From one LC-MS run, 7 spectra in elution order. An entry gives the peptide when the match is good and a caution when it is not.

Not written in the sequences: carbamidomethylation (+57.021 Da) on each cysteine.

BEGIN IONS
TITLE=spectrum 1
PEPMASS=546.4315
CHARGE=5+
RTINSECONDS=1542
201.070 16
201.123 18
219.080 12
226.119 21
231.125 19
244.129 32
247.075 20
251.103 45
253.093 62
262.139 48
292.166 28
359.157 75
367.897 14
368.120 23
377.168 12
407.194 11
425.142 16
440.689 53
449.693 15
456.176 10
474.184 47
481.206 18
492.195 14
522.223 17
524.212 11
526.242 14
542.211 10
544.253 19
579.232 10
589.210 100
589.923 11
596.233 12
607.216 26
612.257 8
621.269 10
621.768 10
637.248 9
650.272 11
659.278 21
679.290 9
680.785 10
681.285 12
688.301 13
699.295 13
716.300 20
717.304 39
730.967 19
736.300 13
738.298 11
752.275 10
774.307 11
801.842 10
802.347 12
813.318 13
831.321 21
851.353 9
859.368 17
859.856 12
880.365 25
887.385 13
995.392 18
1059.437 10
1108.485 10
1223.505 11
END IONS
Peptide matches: no confident match

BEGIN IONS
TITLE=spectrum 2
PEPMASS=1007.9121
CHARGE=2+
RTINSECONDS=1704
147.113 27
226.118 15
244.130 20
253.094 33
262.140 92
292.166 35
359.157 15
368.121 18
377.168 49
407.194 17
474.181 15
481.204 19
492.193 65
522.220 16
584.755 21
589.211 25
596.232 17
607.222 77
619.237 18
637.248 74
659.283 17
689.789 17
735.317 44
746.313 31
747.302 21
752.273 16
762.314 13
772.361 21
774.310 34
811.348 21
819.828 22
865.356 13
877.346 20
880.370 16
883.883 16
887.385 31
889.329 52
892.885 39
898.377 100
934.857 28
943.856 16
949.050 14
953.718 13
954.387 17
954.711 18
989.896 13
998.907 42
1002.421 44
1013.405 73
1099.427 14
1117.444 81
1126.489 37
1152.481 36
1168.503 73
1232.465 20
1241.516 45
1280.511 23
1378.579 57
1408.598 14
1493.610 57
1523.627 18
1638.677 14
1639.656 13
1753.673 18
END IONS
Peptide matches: no peptide assigned

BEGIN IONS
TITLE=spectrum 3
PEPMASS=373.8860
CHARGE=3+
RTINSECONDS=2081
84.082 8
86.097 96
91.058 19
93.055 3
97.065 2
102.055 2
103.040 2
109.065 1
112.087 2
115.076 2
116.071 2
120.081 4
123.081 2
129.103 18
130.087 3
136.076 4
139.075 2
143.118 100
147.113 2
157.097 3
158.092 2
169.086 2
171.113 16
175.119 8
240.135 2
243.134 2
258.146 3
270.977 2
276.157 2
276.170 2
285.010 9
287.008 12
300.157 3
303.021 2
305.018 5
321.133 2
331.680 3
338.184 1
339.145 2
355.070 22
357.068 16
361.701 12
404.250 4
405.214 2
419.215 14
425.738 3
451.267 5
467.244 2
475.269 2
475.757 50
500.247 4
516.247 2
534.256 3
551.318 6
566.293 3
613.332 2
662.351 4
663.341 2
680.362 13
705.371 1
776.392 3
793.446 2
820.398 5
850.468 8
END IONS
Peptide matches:
1) AVRLTGIFDK (prob. 0.30)
2) another sequence or form (prob. 0.70)
Peak annotations: {"147.113": "y1", "680.362": "y6", "793.446": "y7", "171.113": "b2", "129.103": "y1-H2O", "130.087": "y1-NH3", "662.351": "y6-H2O", "663.341": "y6-NH3", "331.680": "y6-H2O(2+)", "143.118": "a2", "84.082": "K-NH3 immonium", "86.097": "L/I immonium", "112.087": "R-NH3 immonium", "120.081": "F immonium"}

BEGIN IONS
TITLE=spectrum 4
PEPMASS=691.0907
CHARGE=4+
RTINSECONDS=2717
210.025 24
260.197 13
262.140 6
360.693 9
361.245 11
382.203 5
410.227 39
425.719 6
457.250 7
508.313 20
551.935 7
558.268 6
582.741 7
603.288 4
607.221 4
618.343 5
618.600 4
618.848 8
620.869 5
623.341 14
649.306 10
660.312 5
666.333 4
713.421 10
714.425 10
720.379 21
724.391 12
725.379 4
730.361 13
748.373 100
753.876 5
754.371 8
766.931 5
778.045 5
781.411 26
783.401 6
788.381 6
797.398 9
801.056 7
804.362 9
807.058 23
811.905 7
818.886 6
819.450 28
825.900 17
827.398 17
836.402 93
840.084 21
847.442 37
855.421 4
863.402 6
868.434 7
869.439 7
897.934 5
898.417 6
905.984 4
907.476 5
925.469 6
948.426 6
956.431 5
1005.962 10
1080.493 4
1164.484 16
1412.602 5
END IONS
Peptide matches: unknown

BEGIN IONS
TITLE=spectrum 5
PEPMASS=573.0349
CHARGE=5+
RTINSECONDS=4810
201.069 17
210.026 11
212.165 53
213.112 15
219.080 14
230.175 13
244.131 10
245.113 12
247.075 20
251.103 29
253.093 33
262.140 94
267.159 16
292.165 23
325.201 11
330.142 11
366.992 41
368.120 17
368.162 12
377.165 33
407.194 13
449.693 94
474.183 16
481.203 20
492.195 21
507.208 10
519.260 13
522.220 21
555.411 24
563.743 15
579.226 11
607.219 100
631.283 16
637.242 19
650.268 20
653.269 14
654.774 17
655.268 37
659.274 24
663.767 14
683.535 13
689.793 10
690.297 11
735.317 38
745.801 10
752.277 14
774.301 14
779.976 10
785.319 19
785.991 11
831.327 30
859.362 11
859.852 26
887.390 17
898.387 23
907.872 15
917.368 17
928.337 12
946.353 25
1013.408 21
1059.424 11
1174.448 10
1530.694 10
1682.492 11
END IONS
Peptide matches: unassigned

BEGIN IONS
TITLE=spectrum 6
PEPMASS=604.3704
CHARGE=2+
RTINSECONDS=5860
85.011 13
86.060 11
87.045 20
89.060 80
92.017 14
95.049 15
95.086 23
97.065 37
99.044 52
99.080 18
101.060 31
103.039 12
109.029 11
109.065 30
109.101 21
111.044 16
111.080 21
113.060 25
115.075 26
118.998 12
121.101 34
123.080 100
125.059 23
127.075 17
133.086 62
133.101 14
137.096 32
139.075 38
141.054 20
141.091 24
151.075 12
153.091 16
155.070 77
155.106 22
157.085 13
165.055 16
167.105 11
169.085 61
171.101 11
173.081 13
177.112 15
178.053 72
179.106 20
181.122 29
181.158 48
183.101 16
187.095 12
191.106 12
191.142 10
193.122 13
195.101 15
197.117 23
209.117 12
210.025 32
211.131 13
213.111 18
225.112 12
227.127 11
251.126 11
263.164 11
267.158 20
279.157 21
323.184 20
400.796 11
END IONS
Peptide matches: unidentified

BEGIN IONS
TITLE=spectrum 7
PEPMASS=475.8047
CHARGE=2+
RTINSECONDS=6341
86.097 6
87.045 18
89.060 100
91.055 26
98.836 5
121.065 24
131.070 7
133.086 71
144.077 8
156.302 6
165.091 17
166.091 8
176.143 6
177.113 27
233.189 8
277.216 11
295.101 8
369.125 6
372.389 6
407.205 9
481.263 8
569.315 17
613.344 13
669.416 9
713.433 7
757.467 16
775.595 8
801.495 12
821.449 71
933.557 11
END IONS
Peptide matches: unassigned

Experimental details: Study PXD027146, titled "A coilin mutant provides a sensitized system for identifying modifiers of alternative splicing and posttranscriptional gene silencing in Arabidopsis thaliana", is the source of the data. The sample under study is from Arabidopsis thaliana. Conditions of this sample: strain: Col-0; material: seedlings; time: 2 weeks old. Proteolytic enzyme: trypsin. Fragmentation by HCD; spectra measured on Q Exactive.